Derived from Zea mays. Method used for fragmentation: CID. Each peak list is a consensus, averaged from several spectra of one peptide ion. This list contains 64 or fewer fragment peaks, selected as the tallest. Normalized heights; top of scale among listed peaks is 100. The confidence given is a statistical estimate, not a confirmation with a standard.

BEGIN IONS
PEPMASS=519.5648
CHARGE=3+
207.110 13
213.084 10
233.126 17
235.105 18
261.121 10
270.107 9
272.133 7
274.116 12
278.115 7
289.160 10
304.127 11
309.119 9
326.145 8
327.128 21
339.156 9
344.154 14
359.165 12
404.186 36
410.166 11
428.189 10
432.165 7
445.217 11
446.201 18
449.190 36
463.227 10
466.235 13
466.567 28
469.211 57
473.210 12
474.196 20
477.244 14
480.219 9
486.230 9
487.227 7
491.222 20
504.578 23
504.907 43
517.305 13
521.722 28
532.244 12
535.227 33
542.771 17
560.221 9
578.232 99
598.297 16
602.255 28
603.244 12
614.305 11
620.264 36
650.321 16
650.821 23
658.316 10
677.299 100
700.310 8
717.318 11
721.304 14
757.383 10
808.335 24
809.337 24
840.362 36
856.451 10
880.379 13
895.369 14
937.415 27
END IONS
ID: QGTGFEPYVEC(cam)NR, probability 99%
Formula: C66H97N19O23S; Matched intensity: 51%; Order not shown by the fragments: Q1-G4, N12-R13
Annotated peaks:
233.126: PY-CO internal
261.121: PY internal
270.107: b3-NH3
272.133: y2-NH3
289.160: y2
326.145: b4-H2O
327.128: b4-NH3
339.156: y5++
344.154: b4
432.165: y3-NH3
449.190: y3
463.227: a5
469.211: y7++
473.210: b5-H2O
474.196: b5-NH3
491.222: b5
560.221: y4-H2O
578.232: y4
602.255: b6-H2O
603.244: b6-NH3
620.264: b6
677.299: y5
717.318: b7
840.362: y6
880.379: b8
937.415: y7